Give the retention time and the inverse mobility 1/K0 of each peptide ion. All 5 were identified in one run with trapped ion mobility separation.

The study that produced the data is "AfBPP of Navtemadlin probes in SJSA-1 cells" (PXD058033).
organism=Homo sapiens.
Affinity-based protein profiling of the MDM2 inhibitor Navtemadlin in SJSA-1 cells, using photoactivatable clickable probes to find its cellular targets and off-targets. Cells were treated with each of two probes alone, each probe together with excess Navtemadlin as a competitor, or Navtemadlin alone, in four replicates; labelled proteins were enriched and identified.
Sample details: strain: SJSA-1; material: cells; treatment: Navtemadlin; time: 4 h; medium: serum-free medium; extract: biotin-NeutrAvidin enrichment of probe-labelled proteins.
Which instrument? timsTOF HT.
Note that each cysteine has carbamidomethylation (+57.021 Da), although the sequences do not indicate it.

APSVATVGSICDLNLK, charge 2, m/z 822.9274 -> 1/K0 1.126, RT 14.3 min
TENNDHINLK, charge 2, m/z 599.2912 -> 1/K0 0.905, RT 4.4 min
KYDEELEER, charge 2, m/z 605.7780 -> 1/K0 0.950, RT 4.6 min
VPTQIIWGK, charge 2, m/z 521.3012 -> 1/K0 0.866, RT 10.8 min
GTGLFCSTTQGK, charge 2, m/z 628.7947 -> 1/K0 0.965, RT 7.8 min